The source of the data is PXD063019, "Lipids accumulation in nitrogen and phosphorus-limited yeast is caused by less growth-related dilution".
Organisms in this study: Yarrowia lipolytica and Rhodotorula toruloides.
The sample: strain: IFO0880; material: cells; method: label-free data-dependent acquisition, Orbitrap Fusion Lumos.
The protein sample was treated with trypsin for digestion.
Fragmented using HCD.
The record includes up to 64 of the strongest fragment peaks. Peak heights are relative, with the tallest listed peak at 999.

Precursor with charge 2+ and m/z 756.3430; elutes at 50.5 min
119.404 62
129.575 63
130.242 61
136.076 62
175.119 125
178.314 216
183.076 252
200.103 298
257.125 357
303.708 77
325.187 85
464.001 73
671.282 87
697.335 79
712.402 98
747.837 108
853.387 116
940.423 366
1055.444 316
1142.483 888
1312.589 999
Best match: AQGLSDSTTC[Nethylmaleimide]TFR (99%)
Mods: N-ethylmaleimide on C10 | Intensity explained: 80% | Bonds covered: 7 of 12 | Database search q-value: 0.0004 | Observed mass: 1510.671 Da | Residues whose order the peaks leave open: A1-Q2, T8-F12
Fragment annotation: 175.119 = y1 | 183.076 = b2-NH3 | 200.103 = b2 | 257.125 = b3 | 747.837 = precursor-NH3²⁺ | 853.387 = y6 | 940.423 = y7 | 1055.444 = y8 | 1142.483 = y9 | 1312.589 = y11